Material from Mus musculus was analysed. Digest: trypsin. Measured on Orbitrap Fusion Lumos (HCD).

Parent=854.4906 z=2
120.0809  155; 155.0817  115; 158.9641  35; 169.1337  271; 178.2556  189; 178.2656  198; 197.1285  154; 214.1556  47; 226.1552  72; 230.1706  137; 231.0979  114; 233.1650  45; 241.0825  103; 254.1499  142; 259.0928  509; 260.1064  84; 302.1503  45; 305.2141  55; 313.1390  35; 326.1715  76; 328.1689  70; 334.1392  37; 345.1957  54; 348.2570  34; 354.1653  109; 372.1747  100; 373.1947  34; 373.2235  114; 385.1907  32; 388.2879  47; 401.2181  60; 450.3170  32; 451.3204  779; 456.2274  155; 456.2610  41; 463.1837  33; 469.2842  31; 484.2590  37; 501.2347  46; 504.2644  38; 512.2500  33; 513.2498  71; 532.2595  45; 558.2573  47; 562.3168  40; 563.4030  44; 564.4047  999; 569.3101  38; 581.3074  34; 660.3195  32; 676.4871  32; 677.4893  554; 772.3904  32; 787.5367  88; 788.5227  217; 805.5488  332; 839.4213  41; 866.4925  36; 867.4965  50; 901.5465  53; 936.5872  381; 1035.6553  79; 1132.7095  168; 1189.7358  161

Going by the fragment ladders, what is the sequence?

The uncharged mass of the precursor at m/z 854.4906 (2+) is 1706.967 Da.

y series from the C-terminal end, starting value H2O + H+ (19.018):
y1 451.3204: +432.3026 = K(+304.21)
y2 564.4047: +113.0843 = L/I
y3 677.4893: +113.0846 = L/I
y4 805.5488: +128.0595 = Q
y5 936.5872: +131.0384 = M
y6 1035.6553: +99.0681 = V
y7 1132.7095: +97.0542 = P
y8 1189.7358: +57.0263 = G
From the final y ion to the full peptide (MH+): 518.24 = a gap, not read here

Stepping through the b ions from the N-terminus, beginning from a proton (1.007):
b2 259.0928: +258.0855 = a gap consistent with E + E
b3 372.1747: +113.0819 = L/I
b? 772.3904: +400.2157 = a gap, not read here

From b 372.1747, y 1189.7358 and the neutral mass: 147.07 = F

These steps get as far as [gap 258.0855]LFGPVMQLLK[+304.2071], leaving the gaps open. L stands for leucine or isoleucine, which have the same mass.

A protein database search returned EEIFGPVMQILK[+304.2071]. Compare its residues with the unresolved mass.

- EE: calculated 258.085, observed 258.0855
Total: 1706.960 Da calculated, 1706.967 Da from the precursor.

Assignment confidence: confident
Peak assignments: y(1)+ 451.3204; y(2)+ 564.4047; y(3)+ 677.4893; y(4)+ 805.5488; y(5)+ 936.5872; y(6)+ 1035.6553; y(7)+ 1132.7095; y(8)+ 1189.7358; b(2)+ 259.0928; b(3)+ 372.1747; b(7)+ 772.3904; y(4)-H2O+ 787.5367; y(4)-NH3+ 788.5227; b(2)-H2O+ 241.0825; b(3)-H2O+ 354.1653; b(4)-H2O+ 501.2347; b(5)-H2O+ 558.2573; a(2)+ 231.0979; GP internal 155.0817; PV-CO internal 169.1337; PV internal 197.1285; GPV internal 254.1499; MQ internal 260.1064; FGP internal 302.1503; PVM internal 328.1689; GPVM internal 385.1907; FGPV internal 401.2181; PVMQ internal 456.2274; PVMQI internal 569.3101; Imm-F 120.0809; cleaved tag 305.2141